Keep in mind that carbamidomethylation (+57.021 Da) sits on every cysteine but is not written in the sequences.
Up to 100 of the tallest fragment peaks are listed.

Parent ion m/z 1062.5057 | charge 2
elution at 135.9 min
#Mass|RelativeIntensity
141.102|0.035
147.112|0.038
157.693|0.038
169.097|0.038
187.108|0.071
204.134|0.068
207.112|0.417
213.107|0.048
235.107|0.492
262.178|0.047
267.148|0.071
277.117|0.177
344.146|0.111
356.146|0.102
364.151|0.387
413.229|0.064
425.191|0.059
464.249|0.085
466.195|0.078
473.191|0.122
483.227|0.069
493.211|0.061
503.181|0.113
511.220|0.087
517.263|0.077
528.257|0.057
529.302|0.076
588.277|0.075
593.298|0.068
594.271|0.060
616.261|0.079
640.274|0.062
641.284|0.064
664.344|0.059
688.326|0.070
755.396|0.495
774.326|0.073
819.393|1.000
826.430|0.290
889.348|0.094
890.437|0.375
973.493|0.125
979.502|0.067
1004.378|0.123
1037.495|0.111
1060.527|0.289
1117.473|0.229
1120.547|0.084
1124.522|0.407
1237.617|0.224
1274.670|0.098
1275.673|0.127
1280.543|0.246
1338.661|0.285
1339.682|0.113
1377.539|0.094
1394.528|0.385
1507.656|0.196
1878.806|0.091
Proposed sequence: SFEFFQTLSFAPEEM(+15.99)LGK [near certain, 99%]
Modifications: oxidation on M15
Monoisotopic mass: 2122.9921 Da
Matched intensity: 69%
Taxon: Bdellovibrio bacteriovorus
Annotated peaks: 141.102 int(AP-CO); 147.112 y(1); 169.097 int(AP); 187.108 y(2)-NH3; 204.134 y(2); 207.112 a(2); 235.107 b(2); 277.117 int(FE); 356.146 int(PEE); 364.151 b(3); 464.249 y(4); 483.227 a(4); 493.211 b(4)-H2O; 503.181 int(PEEM(+15.99)); 511.220 b(4); 529.302 y(5)-CH4SO; 593.298 y(5); 616.261 int(PEEM(+15.99)L); 640.274 b(5)-H2O; 755.396 y(7)-CH4SO; 819.393 y(7); 826.430 y(8)-CH4SO; 890.437 y(8); 973.493 y(9)-CH4SO; 1037.495 y(9); 1060.527 y(10)-CH4SO; 1124.522 y(10); 1237.617 y(11); 1274.670 y(12)-CH4SO; 1275.673 y(12)-CH4SO 13C; 1338.661 y(12)

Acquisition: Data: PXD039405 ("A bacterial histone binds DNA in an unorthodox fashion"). Sample details: organism: Bdellovibrio bacteriovorus; material: cells; extract: whole cell extract; method: Q Exactive, HCD, 120 min gradient. Enzymatic digestion was performed using trypsin. The technique used to fragment the peptides was HCD.